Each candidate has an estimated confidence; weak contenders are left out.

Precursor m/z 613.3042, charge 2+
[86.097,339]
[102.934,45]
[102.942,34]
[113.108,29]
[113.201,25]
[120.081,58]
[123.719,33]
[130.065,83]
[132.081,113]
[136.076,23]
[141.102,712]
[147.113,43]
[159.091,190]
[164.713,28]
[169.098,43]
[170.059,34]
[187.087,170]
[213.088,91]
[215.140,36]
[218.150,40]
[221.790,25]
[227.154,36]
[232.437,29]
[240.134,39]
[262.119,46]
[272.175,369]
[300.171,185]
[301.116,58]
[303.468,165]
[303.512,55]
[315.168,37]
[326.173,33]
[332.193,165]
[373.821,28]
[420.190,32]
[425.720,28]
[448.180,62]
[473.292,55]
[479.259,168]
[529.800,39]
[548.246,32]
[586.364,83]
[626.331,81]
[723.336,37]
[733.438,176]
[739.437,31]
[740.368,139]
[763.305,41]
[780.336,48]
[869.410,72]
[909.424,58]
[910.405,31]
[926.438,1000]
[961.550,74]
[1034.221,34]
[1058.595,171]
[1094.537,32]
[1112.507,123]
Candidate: LWGENFFNAK
Reliability: 99%
Chemical formula: C59H80N14O15
Calculated monoisotopic mass: 1224.5928 Da
Mass error: +0.9 ppm
Matched intensity: 53%
Bond coverage: 9 of 9
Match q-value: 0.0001
Protein's organism: Drosophila melanogaster
Precursor neutral mass: 1224.594 Da
Residues the ladder does not order: none
Peak assignments: y1 (147.113); y2 (218.150); y3 (332.193); y4 (479.259); y5 (626.331); y6 (740.368); y7 (869.410); y8 (926.438); y9 (1112.507); b2 (300.171); y3-NH3 (315.168); y9-NH3++ (548.246); a2 (272.175); internal NF (262.119); internal GEN (301.116); internal GENF (448.180); imm(L/I) (86.097); imm(F) (120.081); imm(W) (159.091)

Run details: Sampled organism(s): Drosophila melanogaster. Cells were separated with a subcellular protein fractionation kit with an adapted MNase step, then digested by iST with SP3. Peptides were run on nanoLC C18 with a 50-min gradient and DDA on a Q Exactive HF or Orbitrap Exploris 480. Conditions of this sample: material: cultured cells; medium: Schneider's Drosophila medium; time: 48 h. Digest: trypsin. Instrument: Q Exactive HF (fragmentation by HCD).